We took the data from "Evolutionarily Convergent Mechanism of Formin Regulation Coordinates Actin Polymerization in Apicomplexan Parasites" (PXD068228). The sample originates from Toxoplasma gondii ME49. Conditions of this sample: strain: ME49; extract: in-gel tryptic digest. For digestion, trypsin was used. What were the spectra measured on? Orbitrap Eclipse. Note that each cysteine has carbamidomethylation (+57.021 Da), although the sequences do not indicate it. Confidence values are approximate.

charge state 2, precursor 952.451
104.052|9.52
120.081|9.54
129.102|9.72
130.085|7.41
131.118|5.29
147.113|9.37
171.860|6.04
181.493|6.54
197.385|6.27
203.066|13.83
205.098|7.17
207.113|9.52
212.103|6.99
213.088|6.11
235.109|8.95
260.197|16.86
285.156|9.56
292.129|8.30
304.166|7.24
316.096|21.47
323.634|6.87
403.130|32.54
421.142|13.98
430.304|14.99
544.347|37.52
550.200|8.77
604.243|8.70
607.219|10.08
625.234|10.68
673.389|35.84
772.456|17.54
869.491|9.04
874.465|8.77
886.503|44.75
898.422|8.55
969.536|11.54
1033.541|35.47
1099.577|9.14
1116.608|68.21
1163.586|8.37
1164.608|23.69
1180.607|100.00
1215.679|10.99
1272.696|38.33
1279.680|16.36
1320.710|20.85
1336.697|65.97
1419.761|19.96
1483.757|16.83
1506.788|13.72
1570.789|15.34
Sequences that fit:
#1 DSMSFGVFM(ox)NVENGLLK - 99%
Formula: C83H130N20O27S2; Calculated monoisotopic mass: 1902.8856 Da; Cleavages seen: 14 of 16; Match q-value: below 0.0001; From protein: Rhoptry neck protein 2 (RON2, B6KV60); Neutral mass: 1902.887 Da; Order not shown by the fragments: D1-S2, G14-L15
Peak labels: imm. M 104.052; imm. F 120.081; y1-H2O 129.102; y1-NH3 130.085; y1 147.113; b2 203.066; internal-FG 205.098; internal-SF-CO 207.113; internal-SF 235.109; y2 260.197; internal-NGL 285.156; internal-SFG 292.129; internal-FGV 304.166; b3-H2O 316.096; b4-H2O 403.130; b4 421.142; y4 430.304; y5 544.347; b5-H2O 550.200; b6-H2O 607.219; b6 625.234; y6 673.389; y7 772.456; y8 886.503; y9-CH4SO 969.536; y9 1033.541; y10-CH4SO 1116.608; y10-NH3 1163.586; y10 1180.607; y11-CH4SO 1215.679; y12-CH4SO 1272.696; y11 1279.680; y12 1336.697; y13-CH4SO 1419.761; y13 1483.757; y14 1570.789